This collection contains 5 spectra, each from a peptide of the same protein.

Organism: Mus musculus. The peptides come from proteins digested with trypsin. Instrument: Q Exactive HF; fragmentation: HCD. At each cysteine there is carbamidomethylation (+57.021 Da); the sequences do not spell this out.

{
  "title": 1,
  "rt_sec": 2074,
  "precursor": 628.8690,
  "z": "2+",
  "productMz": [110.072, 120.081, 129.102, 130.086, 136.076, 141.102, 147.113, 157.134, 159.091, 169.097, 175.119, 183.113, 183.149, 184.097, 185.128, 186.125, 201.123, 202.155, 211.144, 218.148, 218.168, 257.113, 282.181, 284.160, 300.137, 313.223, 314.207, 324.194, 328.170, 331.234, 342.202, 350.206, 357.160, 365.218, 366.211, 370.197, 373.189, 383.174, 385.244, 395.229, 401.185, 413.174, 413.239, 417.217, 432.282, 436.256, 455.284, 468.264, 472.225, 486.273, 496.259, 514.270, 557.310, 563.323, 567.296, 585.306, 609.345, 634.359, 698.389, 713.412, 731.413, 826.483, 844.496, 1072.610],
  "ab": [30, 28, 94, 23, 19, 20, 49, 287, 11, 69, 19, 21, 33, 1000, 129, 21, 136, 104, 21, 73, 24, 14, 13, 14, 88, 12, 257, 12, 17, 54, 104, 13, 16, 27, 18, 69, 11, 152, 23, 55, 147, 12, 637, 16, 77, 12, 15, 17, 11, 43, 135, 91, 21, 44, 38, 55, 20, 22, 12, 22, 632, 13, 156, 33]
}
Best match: ALK(succ)IPAMTIAK (prob. 99%)
Fragment matches:
b3+ 413.239
y7+ 731.413
a2+ 157.134
y3-NH3+ 314.207
y8+ 844.496
PAMT internal 401.185
y2-NH3+ 201.123
b2+ 185.128
LK(succ) internal 342.202
y1-H2O+ 129.102
PAMTI internal 514.270
PAM internal 300.137
y4+ 432.282
y2+ 218.148
PA internal 169.097
PAMTIA internal 585.306
b3-H2O+ 395.229
y3+ 331.234
y1+ 147.113
y5+ 563.323
y9+ 1072.610
IP-CO internal 183.149
y1-NH3+ 130.086
a3+ 385.244
y6+ 634.359
IP internal 211.144
PA-CO internal 141.102
y7++ 366.211
AMTI internal 417.217
LK(succ)I internal 455.284
y8-H2O+ 826.483
IPA internal 282.181
y3-H2O+ 313.223

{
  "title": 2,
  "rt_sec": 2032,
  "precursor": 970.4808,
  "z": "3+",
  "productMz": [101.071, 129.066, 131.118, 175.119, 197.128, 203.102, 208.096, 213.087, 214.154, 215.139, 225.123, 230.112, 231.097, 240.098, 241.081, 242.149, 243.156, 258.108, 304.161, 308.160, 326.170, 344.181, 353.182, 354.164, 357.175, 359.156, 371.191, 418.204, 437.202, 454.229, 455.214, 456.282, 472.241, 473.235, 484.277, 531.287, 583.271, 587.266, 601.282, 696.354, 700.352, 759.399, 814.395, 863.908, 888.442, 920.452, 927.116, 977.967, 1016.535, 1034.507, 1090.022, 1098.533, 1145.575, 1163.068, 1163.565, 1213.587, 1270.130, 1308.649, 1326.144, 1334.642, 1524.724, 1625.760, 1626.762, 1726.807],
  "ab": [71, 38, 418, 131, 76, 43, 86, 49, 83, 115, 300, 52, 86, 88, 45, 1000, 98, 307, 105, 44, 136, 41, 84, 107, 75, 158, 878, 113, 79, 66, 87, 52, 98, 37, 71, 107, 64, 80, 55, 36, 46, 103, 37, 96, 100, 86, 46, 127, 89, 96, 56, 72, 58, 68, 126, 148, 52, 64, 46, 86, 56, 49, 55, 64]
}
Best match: IQEITEQLDITTSEYEKEK(succ)LNER (prob. 99%)
Fragment matches:
b2+ 242.149
b3+ 371.191
QE internal 258.108
b2-NH3+ 225.123
TEQ internal 359.156
y19++ 1213.587
EIT-H2O internal 326.170
y1+ 175.119
y15++ 977.967
y18++ isotope 1163.565
IT internal 215.139
y3+ 418.204
b3-NH3+ 354.164
y4+ 531.287
y2+ 304.161
y5+ 759.399
y6+ 888.442
QEIT internal 472.241
y16++ 1034.507
y13++ 863.908
y7+ 1016.535
QE-H2O internal 240.098
y14++ 920.452
y21++ 1334.642
TE internal 231.097
b3-H2O+ 353.182
a2+ 214.154
IT-H2O internal 197.128
QLD internal 357.175
y17++ 1098.533
b4+ 484.277
imm Q 101.071
y18++ 1163.068
y9+ 1308.649
y13+ 1726.807
y8+ 1145.575
y17-NH3++ 1090.022
y11+ 1524.724
y12+ isotope 1626.762
QE-CO internal 230.112
a4+ 456.282
y20++ 1270.130
y12+ 1625.760
TE-H2O internal 213.087
y21-NH3++ 1326.144
TT internal 203.102
EIT internal 344.181
b6-H2O+ 696.354

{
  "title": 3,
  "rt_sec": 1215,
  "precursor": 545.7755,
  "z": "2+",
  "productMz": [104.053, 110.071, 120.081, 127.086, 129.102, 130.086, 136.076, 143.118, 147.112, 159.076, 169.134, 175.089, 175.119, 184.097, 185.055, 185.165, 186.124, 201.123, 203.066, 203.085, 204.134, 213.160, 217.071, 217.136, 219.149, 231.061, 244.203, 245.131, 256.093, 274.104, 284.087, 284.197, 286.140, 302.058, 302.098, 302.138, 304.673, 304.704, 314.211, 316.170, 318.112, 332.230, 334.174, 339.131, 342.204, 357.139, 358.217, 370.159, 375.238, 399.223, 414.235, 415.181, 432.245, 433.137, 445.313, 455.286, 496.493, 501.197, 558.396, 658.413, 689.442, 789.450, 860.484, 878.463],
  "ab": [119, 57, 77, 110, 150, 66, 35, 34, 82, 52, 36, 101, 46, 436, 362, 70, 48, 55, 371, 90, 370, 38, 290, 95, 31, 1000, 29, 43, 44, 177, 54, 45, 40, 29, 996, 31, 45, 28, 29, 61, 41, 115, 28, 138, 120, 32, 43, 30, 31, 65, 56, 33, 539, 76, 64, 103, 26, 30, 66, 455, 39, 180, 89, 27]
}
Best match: DDAMLLK(succ)GK (prob. 99%)
Fragment matches:
b2+ 231.061
b3+ 302.098
y3+ 432.245
y5+ 658.413
a2+ 203.066
y2+ 204.134
y6+ 789.450
a3+ 274.104
y1-H2O+ 129.102
LK(succ) internal 342.204
imm M 104.053
LLK(succ) internal 455.286
AM-CO internal 175.089
ML-CO internal 217.136
AM internal 203.085
y7+ 860.484
y1+ 147.112
b4+ 433.137
y1-NH3+ 130.086
LK(succ)G internal 399.223
AML internal 316.170
y3-H2O+ 414.235
b3-H2O+ 284.087
y2-H2O+ 186.124
ML internal 245.131
MLL internal 358.217
DAM internal 318.112
K(succ)G internal 286.140

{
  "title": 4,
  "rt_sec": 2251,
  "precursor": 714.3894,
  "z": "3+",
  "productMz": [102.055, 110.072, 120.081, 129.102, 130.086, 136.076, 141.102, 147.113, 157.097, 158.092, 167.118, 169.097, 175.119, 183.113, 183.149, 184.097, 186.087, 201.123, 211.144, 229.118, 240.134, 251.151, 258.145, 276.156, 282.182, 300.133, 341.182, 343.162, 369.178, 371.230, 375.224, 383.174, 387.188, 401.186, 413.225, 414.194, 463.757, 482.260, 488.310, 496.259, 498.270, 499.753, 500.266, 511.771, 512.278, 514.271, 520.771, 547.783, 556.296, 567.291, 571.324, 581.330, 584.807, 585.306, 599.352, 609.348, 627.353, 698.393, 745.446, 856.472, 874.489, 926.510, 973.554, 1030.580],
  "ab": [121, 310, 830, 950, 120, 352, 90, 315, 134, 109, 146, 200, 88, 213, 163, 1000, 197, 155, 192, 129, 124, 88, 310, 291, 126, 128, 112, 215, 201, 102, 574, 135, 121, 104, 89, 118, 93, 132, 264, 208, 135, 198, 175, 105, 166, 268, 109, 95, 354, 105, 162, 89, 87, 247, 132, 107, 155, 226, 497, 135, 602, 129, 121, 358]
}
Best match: IPAMTIAK(succ)NAGVEGSLIVEK (prob. 98%)
Fragment matches:
y1-H2O+ 129.102
y8+ 874.489
y3+ 375.224
y7+ 745.446
y10+ 1030.580
b10++ 556.296
y1+ 147.113
y2-H2O+ 258.145
y2+ 276.156
b5+ 514.271
y4+ 488.310
PAMTIA internal 585.306
b7+ 698.393
K(succ)N internal 343.162
SL-H2O internal 183.113
b5-H2O+ 496.259
PA internal 169.097
NA internal 186.087
b2+ 211.144
a2+ 183.149
b6+ 627.353
SL internal 201.123
y8-H2O+ 856.472
GV internal 157.097
b8+ 926.510
VE internal 229.118
b3+ 282.182
y9+ 973.554
imm E 102.055
EGSL internal 387.188
y1-NH3+ 130.086
b9++ 520.771
NA-CO internal 158.092
b6-H2O+ 609.348
b9-H2O++ 511.771
PAMT internal 401.186
GSLI internal 371.230
b10-NH3++ 547.783
b8++ 463.757
PA-CO internal 141.102
b4+ 413.225
b11++ 584.807

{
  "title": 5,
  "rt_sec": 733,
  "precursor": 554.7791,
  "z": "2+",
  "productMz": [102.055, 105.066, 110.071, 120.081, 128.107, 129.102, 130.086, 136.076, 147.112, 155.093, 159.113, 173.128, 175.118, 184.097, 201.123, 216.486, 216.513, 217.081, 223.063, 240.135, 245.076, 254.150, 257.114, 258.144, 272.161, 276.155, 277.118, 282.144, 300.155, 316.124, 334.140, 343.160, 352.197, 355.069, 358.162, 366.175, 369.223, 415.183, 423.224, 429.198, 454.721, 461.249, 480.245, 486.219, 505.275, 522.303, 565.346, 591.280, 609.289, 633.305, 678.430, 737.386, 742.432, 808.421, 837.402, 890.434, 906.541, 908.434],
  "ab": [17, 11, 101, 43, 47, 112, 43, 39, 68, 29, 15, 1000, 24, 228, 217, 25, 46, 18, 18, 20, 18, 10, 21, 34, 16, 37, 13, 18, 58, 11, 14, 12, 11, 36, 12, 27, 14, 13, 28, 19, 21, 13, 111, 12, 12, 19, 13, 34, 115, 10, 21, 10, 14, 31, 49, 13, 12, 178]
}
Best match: SIAK(succ)EGFEK (prob. 99%)
Fragment matches:
a2+ 173.128
b2+ 201.123
y7+ 908.434
y5+ 609.289
y1-H2O+ 129.102
y4+ 480.245
y1+ 147.112
AK(succ) internal 300.155
y6+ 837.402
imm F 120.081
y1-NH3+ 130.086
y2+ 276.155
y2-H2O+ 258.144
y5-H2O+ 591.280
y3+ 423.224
y7++ 454.721
AK(succ)E internal 429.198
imm E 102.055
b3+ 272.161
EGF internal 334.140
K(succ)EG internal 415.183
FE internal 277.118
K(succ)E internal 358.162
AK(succ)EG internal 486.219
b3-H2O+ 254.150

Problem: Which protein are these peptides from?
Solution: 60 kDa heat shock protein, mitochondrial (Hspd1, P63038).

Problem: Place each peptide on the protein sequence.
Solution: SIAKEGFEK (122-130), DDAMLLKGK (353-361), IQEITEQLDITTSEYEKEKLNER (371-393), ALKIPAMTIAK (471-481), IPAMTIAKNAGVEGSLIVEK (474-493).

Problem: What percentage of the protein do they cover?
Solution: The protein has 573 residues and they cover 64 of them (11%).